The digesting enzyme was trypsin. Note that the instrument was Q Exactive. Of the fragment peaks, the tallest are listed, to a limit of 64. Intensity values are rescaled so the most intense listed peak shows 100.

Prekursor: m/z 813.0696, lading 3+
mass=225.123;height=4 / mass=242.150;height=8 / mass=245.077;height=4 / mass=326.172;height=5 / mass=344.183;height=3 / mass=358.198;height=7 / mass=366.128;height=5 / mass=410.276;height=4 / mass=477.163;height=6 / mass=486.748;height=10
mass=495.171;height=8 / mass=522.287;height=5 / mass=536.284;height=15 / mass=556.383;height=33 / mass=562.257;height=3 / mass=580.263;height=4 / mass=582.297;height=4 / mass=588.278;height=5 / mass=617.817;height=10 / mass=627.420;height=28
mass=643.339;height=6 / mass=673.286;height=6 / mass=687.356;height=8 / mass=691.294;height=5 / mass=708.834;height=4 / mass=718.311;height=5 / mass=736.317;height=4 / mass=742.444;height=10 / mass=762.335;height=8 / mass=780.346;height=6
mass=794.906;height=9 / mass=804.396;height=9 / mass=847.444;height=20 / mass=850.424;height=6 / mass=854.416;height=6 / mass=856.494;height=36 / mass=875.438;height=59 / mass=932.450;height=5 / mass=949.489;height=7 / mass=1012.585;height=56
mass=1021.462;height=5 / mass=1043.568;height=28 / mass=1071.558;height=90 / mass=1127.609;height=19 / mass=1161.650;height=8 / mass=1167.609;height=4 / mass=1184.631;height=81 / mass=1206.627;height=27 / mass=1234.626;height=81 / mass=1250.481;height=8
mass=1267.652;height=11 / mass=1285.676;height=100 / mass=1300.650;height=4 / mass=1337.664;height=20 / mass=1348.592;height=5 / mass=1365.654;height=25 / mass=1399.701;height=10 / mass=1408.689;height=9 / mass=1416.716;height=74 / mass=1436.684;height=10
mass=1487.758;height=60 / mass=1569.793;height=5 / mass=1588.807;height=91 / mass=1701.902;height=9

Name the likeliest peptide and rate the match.
LQSYDEITAMTGDGVNDAPALKK (confidence 99%)

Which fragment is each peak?
225.123 -> b2-NH3, 242.150 -> b2, 245.077 -> internal-DE, 326.172 -> internal-EIT-H2O, 344.183 -> internal-EIT, 366.128 -> internal-SYD, 410.276 -> internal-PALK, 495.171 -> internal-SYDE, 556.383 -> y5, 627.420 -> y6, 643.339 -> y13++, 718.311 -> b6-H2O, 736.317 -> b6, 742.444 -> y7, 794.906 -> y16++, 856.494 -> y8, 932.450 -> b8-H2O, 1012.585 -> y10, 1127.609 -> y11, 1167.609 -> y12-NH3, 1184.631 -> y12, 1267.652 -> y13-H2O, 1285.676 -> y13, 1399.701 -> y14-NH3, 1416.716 -> y14, 1487.758 -> y15, 1588.807 -> y16, 1701.902 -> y17

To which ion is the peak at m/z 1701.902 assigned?
At m/z 1701.902 the ion is y17, which denotes the last 17 residues (ITAMTGDGVNDAPALKK), charge 1+.